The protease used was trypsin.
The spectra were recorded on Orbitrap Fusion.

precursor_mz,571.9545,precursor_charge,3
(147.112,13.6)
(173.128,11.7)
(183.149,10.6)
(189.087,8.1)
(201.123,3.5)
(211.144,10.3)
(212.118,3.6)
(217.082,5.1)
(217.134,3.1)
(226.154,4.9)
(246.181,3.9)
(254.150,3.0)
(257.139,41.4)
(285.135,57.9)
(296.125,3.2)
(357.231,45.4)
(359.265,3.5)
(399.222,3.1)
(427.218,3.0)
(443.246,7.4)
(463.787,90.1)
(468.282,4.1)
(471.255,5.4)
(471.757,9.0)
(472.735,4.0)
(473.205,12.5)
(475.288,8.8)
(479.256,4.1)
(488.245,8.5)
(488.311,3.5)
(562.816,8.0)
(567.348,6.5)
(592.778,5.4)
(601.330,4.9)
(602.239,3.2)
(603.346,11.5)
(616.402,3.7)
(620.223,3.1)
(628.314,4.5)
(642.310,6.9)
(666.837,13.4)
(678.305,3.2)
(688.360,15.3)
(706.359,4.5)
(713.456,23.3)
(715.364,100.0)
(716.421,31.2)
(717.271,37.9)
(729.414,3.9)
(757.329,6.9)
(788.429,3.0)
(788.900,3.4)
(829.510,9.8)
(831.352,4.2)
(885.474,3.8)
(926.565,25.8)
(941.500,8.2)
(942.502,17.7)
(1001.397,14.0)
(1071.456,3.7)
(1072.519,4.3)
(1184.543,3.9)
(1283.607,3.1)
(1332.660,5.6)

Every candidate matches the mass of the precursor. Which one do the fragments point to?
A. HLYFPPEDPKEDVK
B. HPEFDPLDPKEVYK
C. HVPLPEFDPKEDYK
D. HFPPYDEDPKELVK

The answer is D, HFPPYDEDPKELVK.

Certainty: 0.99
Interpreted peaks:
y1 147.112
internal PK 226.154
y2 246.181
a2 257.139
b2 285.135
y6++ 357.231
y3 359.265
internal PKEL 468.282
internal PPYD 473.205
y4 488.311
internal PKELV 567.348
y5 616.402
internal PYDED 620.223
y11++ 666.837
b11++ 678.305
y12-H2O++ 706.359
y6 713.456
y12++ 715.364
internal PPYDED 717.271
b6 757.329
y13++ 788.900
b8 1001.397
y11 1332.660